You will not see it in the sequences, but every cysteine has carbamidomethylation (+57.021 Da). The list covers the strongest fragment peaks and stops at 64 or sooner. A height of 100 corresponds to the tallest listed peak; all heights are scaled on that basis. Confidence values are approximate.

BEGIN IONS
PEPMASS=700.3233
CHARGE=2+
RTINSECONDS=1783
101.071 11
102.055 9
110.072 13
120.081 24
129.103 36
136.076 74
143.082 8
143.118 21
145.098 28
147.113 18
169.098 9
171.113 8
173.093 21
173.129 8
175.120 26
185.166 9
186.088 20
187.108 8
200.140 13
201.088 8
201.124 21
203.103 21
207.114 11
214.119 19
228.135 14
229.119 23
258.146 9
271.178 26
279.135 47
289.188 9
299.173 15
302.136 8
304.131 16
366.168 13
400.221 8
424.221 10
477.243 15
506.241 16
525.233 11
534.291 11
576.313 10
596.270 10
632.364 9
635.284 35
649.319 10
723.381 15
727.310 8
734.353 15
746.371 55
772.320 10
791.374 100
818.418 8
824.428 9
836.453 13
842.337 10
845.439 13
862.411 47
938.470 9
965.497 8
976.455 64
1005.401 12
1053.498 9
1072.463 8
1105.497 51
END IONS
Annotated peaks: [(147.113, "y1"), (772.320, "y6"), (1072.463, "y9"), (229.119, "b2"), (129.103, "y1-18"), (258.146, "y2-18"), (201.124, "a2"), (102.055, "imm(E)"), (136.076, "imm(Y)")]
Likeliest peptide: IDVSNVM(ox)AYDEK, good, 90%
Chemical formula: C59H94N14O23S
Monoisotopic mass: 1398.6337 Da
Precursor mass error: -1.2 ppm
Precursor neutral mass: 1398.632 Da
Likely co-fragmented peptide: GSGFDNTFVSNTR [z=2] - y1 175.120, y4 477.243, y5 576.313, y6 723.381, y7 824.428, y8 938.470, y9 1053.498

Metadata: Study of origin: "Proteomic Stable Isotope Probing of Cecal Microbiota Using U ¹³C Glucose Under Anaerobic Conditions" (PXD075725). Sample details: organism: mouse cecal microbiota; treatment: 100% U-13C glucose labelling; medium: deoxygenated M9 medium with 0.3 g/L sodium thioglycolate; setting: anaerobic incubation. Protein digestion was performed with trypsin. Fragmentation by HCD; spectra measured on Orbitrap Fusion Lumos.